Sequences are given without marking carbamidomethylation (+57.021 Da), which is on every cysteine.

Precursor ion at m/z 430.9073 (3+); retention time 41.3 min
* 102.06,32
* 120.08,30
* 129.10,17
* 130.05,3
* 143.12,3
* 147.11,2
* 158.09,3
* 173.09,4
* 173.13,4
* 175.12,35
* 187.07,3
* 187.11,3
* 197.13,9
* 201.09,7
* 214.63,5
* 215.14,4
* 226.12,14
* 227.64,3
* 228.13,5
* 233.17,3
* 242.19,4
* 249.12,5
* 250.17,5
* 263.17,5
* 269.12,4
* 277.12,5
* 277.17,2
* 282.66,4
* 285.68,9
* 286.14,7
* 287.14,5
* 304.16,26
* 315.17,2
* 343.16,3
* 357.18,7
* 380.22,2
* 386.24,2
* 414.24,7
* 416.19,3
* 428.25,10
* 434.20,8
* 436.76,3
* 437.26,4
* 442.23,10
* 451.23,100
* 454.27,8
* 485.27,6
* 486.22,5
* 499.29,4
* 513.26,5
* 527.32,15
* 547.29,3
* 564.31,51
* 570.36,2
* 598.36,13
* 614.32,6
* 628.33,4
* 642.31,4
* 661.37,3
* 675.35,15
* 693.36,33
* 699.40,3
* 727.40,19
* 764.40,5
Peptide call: IKADVAEIFER, probability 98%
Mods: none | Molecular formula: C58H95N15O18 | Precursor error: +1.6 ppm | Matched intensity: 77% | Bonds covered: 8 of 10 | Organism: Photorhabdus laumondii
Peak assignments:
* 451.23 = y3
* 564.31 = y4
* 175.12 = y1
* 693.36 = y5
* 102.06 = E immonium
* 120.08 = F immonium
* 304.16 = y2
* 727.40 = b7
* 527.32 = b5
* 675.35 = y5-H2O
* 226.12 = y3++
* 598.36 = b6
* 428.25 = b4
* 434.20 = y3-NH3
* 357.18 = int. ADVA
* 286.14 = int. ADV
* 201.09 = int. AE
* 414.24 = int. KADV
* 485.27 = b9-H2O++
* 277.12 = int. FE
* 287.14 = y2-NH3
* 249.12 = int. FE-CO
* 764.40 = y6
* 214.63 = b4++
* 282.66 = y4++
* 242.19 = b2
* 173.09 = int. AE-CO
* 158.09 = y1-NH3
* 547.29 = y4-NH3
* 699.40 = a7
* 187.07 = int. AD
* 570.36 = a6
* 315.17 = int. KAD

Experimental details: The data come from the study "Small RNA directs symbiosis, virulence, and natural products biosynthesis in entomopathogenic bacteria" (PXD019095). The origin of the sample is Photorhabdus laumondii. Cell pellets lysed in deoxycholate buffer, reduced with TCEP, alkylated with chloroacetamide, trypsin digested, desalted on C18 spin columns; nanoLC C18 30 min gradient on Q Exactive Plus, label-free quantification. The protease here was trypsin.